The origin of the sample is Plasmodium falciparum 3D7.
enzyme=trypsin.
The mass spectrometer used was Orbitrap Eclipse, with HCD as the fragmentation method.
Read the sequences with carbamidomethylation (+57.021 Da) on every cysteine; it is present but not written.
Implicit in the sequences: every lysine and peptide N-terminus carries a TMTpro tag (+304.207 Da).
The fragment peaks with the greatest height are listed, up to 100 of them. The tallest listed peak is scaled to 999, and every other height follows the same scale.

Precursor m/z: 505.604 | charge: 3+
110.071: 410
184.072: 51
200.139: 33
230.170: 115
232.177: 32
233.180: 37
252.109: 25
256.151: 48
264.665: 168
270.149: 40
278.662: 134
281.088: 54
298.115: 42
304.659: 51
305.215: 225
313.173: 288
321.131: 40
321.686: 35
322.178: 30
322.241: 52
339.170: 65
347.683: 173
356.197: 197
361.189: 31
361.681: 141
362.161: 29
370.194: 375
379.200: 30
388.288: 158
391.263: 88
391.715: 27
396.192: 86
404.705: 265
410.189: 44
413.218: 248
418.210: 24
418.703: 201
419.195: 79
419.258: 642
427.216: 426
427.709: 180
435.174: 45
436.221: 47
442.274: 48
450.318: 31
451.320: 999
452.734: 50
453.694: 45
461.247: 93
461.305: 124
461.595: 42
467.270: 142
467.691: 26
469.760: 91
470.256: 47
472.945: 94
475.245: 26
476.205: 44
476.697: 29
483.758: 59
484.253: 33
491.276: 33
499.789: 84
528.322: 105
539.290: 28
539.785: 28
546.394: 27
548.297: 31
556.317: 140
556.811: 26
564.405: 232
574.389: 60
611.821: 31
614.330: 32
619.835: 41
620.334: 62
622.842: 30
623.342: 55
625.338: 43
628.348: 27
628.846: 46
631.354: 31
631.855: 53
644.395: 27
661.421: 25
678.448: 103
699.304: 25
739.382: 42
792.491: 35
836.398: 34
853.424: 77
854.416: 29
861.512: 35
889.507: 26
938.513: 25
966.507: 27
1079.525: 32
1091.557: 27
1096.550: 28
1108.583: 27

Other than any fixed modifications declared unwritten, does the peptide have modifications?
Yes: phosphorylation on S3.

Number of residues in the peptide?
Number of residues: 7.

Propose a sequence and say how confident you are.
NHS[Phospho]NNIK
Estimated confidence: confident

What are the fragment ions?
y1 = 451.32, y2 = 564.41, y3 = 678.45, y4 = 792.49, y6 = 1096.55, b1 = 419.26, b2 = 556.32, b2(2+) = 278.66, b3(2+) = 362.16, b5(2+) = 476.21, y2-H2O = 546.39, y3-NH3 = 661.42, y5-H3PO4 = 861.51, y6-NH3 = 1079.53, y6-H3PO4(2+) = 499.79, b2-NH3 = 539.29, b2-NH3(2+) = 270.15, b3-H3PO4 = 625.34, b3-H3PO4(2+) = 313.17, b4-H3PO4 = 739.38, b4-H3PO4(2+) = 370.19, b5-H3PO4 = 853.42, b5-H3PO4(2+) = 427.22, b5-NH3(2+) = 467.69, b6-H3PO4 = 966.51, b6-H3PO4(2+) = 483.76, a1 = 391.26, a2 = 528.32, p-H3PO4(3+) = 472.95, imm H = 110.07, whole tag = 305.22

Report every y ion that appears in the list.
y1, y2, y3, y4 and y6.

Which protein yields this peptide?
Protein transport protein SEC16, putative (PF3D7_1119900, Q8IIG8), residues 1267 to 1273 (shared; other genes: 1).